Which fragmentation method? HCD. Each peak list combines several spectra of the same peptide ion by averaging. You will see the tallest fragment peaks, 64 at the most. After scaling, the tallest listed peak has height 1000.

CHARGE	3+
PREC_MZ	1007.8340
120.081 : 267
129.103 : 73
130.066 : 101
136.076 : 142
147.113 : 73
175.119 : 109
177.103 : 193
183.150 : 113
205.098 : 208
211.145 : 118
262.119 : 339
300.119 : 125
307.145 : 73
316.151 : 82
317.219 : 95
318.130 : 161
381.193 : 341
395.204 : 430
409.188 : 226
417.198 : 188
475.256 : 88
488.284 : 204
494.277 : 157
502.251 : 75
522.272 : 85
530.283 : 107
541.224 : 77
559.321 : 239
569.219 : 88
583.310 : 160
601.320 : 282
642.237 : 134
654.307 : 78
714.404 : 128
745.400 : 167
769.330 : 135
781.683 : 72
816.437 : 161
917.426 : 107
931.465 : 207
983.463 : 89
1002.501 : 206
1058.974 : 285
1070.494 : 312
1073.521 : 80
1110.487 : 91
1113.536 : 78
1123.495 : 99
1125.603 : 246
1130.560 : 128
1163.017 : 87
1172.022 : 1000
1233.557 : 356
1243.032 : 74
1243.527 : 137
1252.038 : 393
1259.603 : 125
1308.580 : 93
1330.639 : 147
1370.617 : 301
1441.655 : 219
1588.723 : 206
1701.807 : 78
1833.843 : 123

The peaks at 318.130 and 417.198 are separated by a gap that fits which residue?
For a gap of 99.068, the match is valine (V), with residue mass 99.068.

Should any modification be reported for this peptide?
Modifications to report: none.

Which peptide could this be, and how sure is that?
TSEVIAIYPITPSSTMAEQADAWAGNGLK (99%)

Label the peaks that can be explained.
147.113 y1 +K, 317.219 y3 +GL, 488.284 y5 +GN, 559.321 y6 +A, 745.400 y7 +W, 816.437 y8 +A, 931.465 y9 +D, 1002.501 y10 +A, 1130.560 y11 +Q, 1259.603 y12 +E, 1330.639 y13 +A, 1833.843 y18, 917.426 y18++, 318.130 b3 +TSE, 417.198 b4 +V, 530.283 b5 +I, 601.320 b6 +A, 714.404 b7 +I, 129.103 y1-H2O, 1113.536 y11-NH3, 300.119 b3-H2O, 583.310 b6-H2O, 316.151 int. SEV, 475.256 int. YPIT, 136.076 Imm-Y

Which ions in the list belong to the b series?
b3, b4, b5, b6 and b7.